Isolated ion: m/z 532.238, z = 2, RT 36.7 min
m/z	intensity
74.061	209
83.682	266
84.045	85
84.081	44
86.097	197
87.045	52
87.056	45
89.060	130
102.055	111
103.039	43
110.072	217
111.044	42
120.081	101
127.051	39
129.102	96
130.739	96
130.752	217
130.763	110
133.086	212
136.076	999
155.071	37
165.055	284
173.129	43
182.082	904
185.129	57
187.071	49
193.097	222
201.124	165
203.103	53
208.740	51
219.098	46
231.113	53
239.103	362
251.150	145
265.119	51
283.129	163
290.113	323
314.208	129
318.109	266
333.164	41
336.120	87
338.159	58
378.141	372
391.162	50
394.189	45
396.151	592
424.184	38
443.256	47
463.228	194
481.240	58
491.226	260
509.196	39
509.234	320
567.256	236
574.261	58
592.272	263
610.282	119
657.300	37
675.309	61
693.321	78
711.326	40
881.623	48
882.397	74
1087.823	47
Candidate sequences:
#1 EEHLTTNGY - almost certain, 99%
Formula: C45H66N12O18 | Monoisotopic mass: 1062.4618 Da | Matched intensity: 56% | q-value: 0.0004 | Protein match: Sortilin (SORT1, Q99523) | Taxon: Homo sapiens | Stretches of unproven order: E1-H3
What each peak is:
74.061	209	imm. T
83.682	266	?
84.045	85	imm. E-18
84.081	44	?
86.097	197	imm. L/I
87.045	52	?
87.056	45	imm. N
89.060	130	?
102.055	111	a1
103.039	43	?
110.072	217	imm. H
111.044	42	?
120.081	101	?
127.051	39	?
129.102	96	?
130.739	96	?
130.752	217	?
130.763	110	?
133.086	212	?
136.076	999	imm. Y
155.071	37	?
165.055	284	?
173.129	43	?
182.082	904	y1
185.129	57	?
187.071	49	?
193.097	222	?
201.124	165	?
203.103	53	internal TT
208.740	51	?
219.098	46	?
231.113	53	?
239.103	362	y2
251.150	145	internal HL
265.119	51	?
283.129	163	?
290.113	323	?
314.208	129	?
318.109	266	?
333.164	41	?
336.120	87	y3-17
338.159	58	?
378.141	372	b3-18
391.162	50	?
394.189	45	y7-18^2
396.151	592	b3
424.184	38	?
443.256	47	?
463.228	194	?
481.240	58	a4
491.226	260	b4-18
509.196	39	?
509.234	320	b4
567.256	236	?
574.261	58	?
592.272	263	b5-18
610.282	119	b5
657.300	37	?
675.309	61	?
693.321	78	b6-18
711.326	40	b6
881.623	48	?
882.397	74	b8
1087.823	47	?

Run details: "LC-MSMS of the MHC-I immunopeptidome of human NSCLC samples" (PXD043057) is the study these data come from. The sample was sourced from Homo sapiens. Experimental condition: material: lung tumor tissue; clinical group: non-small cell lung carcinoma; extract: MHC class I immunoprecipitation (W6/32), eluted peptides. A protease was not used on the sample before the peptides were measured. The measurements were made on orbitrap.